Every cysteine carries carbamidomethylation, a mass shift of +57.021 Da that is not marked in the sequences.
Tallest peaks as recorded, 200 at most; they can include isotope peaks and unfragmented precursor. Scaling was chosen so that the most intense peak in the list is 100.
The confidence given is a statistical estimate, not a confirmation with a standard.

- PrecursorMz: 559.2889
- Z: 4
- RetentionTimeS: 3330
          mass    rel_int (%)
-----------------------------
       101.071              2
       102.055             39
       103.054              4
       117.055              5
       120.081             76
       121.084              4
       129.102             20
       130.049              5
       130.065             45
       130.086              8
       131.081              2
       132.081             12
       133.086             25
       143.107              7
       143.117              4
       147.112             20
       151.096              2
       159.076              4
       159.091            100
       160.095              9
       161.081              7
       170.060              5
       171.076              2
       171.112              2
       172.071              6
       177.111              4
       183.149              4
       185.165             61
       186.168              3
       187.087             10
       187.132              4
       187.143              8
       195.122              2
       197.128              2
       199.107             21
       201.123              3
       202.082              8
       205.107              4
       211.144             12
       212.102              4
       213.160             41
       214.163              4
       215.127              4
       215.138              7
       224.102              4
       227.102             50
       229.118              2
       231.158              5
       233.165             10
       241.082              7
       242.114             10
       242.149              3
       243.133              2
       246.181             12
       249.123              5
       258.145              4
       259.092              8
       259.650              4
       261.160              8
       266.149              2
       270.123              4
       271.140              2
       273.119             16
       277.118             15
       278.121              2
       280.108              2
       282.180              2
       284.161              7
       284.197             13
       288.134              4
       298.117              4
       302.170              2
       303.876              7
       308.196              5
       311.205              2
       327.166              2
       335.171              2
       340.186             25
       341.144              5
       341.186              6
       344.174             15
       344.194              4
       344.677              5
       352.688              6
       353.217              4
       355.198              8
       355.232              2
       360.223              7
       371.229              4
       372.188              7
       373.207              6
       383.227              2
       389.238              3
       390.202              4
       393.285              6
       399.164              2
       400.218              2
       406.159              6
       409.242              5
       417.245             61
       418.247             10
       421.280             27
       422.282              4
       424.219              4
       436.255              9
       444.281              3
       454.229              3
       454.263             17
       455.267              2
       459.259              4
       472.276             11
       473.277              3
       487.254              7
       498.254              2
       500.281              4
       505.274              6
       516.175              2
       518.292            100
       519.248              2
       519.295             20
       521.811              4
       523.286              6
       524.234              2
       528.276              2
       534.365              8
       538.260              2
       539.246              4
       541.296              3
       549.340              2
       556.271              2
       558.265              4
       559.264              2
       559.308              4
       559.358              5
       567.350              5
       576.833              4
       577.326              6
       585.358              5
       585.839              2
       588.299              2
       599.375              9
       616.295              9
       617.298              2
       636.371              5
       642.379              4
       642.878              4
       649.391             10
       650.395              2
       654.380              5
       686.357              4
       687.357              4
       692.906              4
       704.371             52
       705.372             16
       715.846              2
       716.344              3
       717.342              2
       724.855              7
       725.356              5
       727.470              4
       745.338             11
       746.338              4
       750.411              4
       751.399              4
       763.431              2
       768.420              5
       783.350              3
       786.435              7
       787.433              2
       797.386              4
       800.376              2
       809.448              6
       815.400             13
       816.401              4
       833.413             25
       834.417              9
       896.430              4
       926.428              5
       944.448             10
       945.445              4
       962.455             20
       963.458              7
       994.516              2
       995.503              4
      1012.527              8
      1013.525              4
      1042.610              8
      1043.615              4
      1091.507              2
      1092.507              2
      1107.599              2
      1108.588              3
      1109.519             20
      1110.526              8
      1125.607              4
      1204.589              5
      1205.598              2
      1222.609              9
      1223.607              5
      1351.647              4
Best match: IVASTLSNPELFEEWTGNVK (confident, 99%)
Molecular formula: C101H156N24O33; Precursor mass error: -0.1 ppm; Protein match: Aspartate aminotransferase, cytoplasmic (GOT1, P17174); Position in protein: 306-325; Species: Homo sapiens; Neutral mass: 2233.126 Da; Order not fixed by the main ion series: I1-V2, S7-N8
Peak identities:
mz,ion
159.09,imm W
518.29,y5
120.08,imm F
185.17,a2
417.25,y4
704.37,y6
227.10,internal PE
213.16,b2
102.06,imm E
340.19,internal PEL
833.41,y7
199.11,internal PE-CO
147.11,y1
1109.52,y9
519.30,y5 isotope
962.46,y8
129.10,y1-H2O
454.26,b5-H2O
273.12,internal TGN
705.37,y6 isotope
344.17,y6-NH3++
277.12,internal FE
284.20,b3
815.40,y7-H2O
246.18,y2
745.34,internal PELFEE
472.28,b5
418.25,y4 isotope
233.17,internal LF-CO
944.45,y8-H2O
1222.61,y10
834.42,y7 isotope
160.10,imm W isotope
616.30,internal PELFE
202.08,internal SN
1110.53,y9 isotope
130.09,y1-NH3
259.09,internal EE
1012.53,b10
187.14,internal TL-CO
261.16,internal LF
963.46,y8 isotope
372.19,internal TGNV
360.22,y3
215.14,internal TL
487.25,internal PELF
724.86,y12++
241.08,internal EE-H2O
284.16,internal STL-H2O
786.44,b8
172.07,internal GN
373.21,internal ASTL
406.16,internal FEE
352.69,y6++
1223.61,y10 isotope
768.42,b8-H2O
249.12,internal FE-CO
567.35,b6-H2O
654.38,b7-H2O
344.68,y6-NH3++ isotope
725.36,y12++ isotope
585.36,b6
341.14,internal NPE
1204.59,y10-H2O
159.08,internal AS
353.22,b4-H2O
686.36,y6-H2O
212.10,internal NP
816.40,y7-H2O isotope
259.65,y5++
746.34,internal PELFEE isotope
258.15,internal VAS
1125.61,b11
945.45,y8-H2O isotope
371.23,b4
121.08,imm F isotope
214.16,b2 isotope
270.12,internal WT-H2O
500.28,y5-H2O
995.50,b10-NH3
288.13,internal WT
1351.65,y11
687.36,y6-H2O isotope
1013.53,b10 isotope
390.20,internal ELF
143.12,internal VA-CO
473.28,b5 isotope
1108.59,b11-NH3
444.28,a5
186.17,a2 isotope
716.34,y12-NH3++
454.23,internal NPEL
201.12,internal LS
271.14,internal GNV
1091.51,y9-H2O
302.17,internal STL
171.11,internal VA
455.27,b5-H2O isotope
787.43,b8 isotope
400.22,y4-NH3
1107.60,b11-H2O
994.52,b10-H2O
519.25,internal ELFE
617.30,internal PELFE isotope
278.12,internal FE isotope
197.13,internal TL-H2O
715.85,y12-H2O++
1205.60,y10-H2O isotope
243.13,internal EL
1092.51,y9-H2O isotope
131.08,internal AS-CO

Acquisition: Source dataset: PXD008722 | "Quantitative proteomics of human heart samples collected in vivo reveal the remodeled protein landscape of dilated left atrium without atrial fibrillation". Source species: Homo sapiens. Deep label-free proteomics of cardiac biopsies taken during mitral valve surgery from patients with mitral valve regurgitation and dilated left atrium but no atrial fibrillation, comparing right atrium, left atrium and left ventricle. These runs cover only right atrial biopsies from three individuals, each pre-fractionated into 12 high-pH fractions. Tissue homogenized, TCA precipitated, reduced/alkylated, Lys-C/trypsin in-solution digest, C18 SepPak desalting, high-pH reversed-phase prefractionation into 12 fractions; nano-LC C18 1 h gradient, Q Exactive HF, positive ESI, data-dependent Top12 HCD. Conditions of this sample: material: right atrium biopsy; clinical group: mitral valve regurgitation; fraction: 3. The peptides come from proteins digested with trypsin. MS/MS fragmentation: HCD.